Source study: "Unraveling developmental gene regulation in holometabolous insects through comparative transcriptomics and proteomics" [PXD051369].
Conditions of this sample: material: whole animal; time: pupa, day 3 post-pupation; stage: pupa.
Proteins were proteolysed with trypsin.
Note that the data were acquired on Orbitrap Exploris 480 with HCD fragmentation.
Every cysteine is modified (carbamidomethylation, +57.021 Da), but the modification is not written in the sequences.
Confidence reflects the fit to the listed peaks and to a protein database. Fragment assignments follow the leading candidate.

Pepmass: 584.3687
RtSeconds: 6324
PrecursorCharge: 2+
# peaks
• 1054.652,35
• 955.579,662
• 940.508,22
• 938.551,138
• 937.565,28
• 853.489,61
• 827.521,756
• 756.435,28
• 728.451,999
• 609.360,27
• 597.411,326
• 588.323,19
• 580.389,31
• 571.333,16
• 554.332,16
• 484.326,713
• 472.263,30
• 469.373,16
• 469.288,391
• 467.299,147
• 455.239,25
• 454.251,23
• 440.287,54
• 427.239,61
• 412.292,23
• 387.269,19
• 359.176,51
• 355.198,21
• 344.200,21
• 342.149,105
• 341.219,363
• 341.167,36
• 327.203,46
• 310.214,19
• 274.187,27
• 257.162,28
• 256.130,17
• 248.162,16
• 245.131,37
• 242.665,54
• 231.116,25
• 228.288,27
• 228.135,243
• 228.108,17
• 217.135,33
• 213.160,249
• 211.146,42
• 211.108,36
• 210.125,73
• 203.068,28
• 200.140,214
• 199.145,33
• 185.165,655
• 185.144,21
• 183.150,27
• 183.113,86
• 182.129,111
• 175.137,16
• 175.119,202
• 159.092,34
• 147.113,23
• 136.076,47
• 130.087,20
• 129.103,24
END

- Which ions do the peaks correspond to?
  * 175.119 = y1
* 183.150 = internal-LP-CO
* 185.165 = a2
* 200.140 = internal-VQ-CO
* 211.146 = internal-LP
* 213.160 = b2
* 217.135 = internal-ML-CO
* 228.135 = internal-VQ
* 231.116 = internal-VM
* 245.131 = internal-ML
* 257.162 = y2-NH3
* 274.187 = y2
* 310.214 = internal-PLV
* 327.203 = internal-VQV
* 341.219 = b3
* 344.200 = internal-VML
* 359.176 = internal-QVM
* 387.269 = y3
* 412.292 = a4
* 440.287 = b4
* 467.299 = y4-NH3
* 472.263 = internal-QVML
* 484.326 = y4
* 571.333 = b5
* 580.389 = y5-NH3
* 597.411 = y5
* 728.451 = y6
* 827.521 = y7
* 938.551 = y8-NH3
* 955.579 = y8
* 1054.652 = y9

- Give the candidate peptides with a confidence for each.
  * LVQVMLPLVR (99%)

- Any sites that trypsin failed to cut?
  Zero missed sites.

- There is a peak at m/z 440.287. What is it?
  The peak at m/z 440.287 is the ion b4, which here means the first 4 residues (LVQV), charge 1+.

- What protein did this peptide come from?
  D-beta-hydroxybutyrate dehydrogenase, mitochondrial (A0A8R2M7P5), residues 221 to 230.

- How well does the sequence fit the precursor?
  Calculated m/z: 584.3677; error: +1.6 ppm.